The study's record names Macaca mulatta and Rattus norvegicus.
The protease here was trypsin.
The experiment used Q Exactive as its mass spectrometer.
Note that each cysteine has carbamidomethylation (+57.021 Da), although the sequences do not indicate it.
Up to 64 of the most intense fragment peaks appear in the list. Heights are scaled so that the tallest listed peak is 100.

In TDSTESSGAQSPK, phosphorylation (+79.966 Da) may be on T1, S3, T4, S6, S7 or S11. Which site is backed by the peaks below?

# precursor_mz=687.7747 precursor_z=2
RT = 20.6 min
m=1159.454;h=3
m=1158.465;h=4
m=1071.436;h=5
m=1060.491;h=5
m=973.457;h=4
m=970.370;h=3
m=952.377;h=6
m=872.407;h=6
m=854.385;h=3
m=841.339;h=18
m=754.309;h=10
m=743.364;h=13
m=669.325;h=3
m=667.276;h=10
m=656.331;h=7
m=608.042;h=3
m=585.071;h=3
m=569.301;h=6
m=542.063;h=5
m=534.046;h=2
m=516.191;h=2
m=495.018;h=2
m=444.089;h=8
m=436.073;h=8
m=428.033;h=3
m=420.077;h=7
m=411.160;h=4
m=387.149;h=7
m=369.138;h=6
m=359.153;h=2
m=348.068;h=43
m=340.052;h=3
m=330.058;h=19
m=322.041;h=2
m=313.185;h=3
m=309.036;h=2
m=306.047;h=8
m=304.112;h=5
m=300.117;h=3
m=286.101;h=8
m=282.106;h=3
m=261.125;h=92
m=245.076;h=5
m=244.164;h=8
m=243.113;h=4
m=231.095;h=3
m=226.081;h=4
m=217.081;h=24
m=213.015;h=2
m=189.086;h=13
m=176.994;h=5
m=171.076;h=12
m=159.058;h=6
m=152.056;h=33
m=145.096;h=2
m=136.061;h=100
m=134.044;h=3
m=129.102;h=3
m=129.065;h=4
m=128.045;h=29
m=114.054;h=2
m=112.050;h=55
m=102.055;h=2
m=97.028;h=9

site: S11 | peptide: TDSTESSGAQS[Phospho]PK. Localization to S11 is in line with y3 at 411.160 and y6 at 667.276; localization to S7 is not. Putting the modification on S11 matches y3 at 411.160, y6 at 667.276 and y7 at 754.309; putting it on S6 does not. The signal assigned to y6 at 667.276, y7 at 754.309 and y8 at 841.339 is compatible with S11 and not with T4.

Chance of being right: 0.99
Fragment assignments:
  217.08 b2
  841.34 y8
  743.36 y8-H3PO4
  189.09 a2
  754.31 y7
  667.28 y6
  244.16 y2
  286.10 b3-H2O
  387.15 b4-H2O
  656.33 y7-H3PO4
  952.38 y9-H2O
  569.30 y6-H3PO4
  872.41 y9-H3PO4
  304.11 b3
  1071.44 y10
  1060.49 y11-H3PO4
  1158.47 y11
  973.46 y10-H3PO4
  411.16 y3
  129.10 y1-H2O
  313.19 y3-H3PO4
  516.19 b5-H2O
  102.06 imm E